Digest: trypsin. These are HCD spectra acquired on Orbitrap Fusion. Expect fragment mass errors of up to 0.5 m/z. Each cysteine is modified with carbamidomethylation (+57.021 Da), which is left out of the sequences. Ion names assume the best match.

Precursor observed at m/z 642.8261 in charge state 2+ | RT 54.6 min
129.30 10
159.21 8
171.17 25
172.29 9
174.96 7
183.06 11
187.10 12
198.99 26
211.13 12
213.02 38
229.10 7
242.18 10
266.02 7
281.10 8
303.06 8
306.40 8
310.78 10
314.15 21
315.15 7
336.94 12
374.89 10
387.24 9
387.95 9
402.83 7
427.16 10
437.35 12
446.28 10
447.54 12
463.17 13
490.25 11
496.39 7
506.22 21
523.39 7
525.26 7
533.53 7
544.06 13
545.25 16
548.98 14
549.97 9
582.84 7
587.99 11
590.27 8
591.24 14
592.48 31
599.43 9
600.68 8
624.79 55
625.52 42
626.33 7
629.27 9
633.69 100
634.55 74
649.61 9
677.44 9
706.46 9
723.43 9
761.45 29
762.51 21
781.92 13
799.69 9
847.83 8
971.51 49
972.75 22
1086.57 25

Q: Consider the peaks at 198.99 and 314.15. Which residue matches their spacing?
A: The residue matching the gap of 115.16 is aspartate (D), residue mass 115.03.

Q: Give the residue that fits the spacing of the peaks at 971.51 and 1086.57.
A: The difference is 115.06, which corresponds to aspartate (D), residue mass 115.03.

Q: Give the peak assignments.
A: 174.96 is y1 +R; 303.06 is y3 +GA; 545.25 is y5 +IE; 761.45 is y7 +TD; 971.51 is y9 +PI; 1086.57 is y10 +D; 544.06 is y10^2; 592.48 is y11^2 +P; 198.99 is b2 +TP; 314.15 is b3 +D; 625.52 is b6 +PIT; 229.10 is y2-NH3; 506.22 is b5-H2O; 171.17 is a2; 496.39 is a5; 633.69 is prec-H2O^2; 626.33 is b6 13C

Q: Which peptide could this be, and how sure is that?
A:
1. TPDPITDIEGAR (0.99)

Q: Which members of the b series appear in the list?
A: b2, b3 and b6.

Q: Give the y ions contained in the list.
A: y1, y3, y5, y7, y9, y10 and y11.

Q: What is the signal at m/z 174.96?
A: The identity of the m/z 174.96 peak is y1: the last residue (R), charge 1+.

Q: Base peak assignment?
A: At m/z 633.69: prec-H2O^2, corresponding to the whole peptide after loss of water.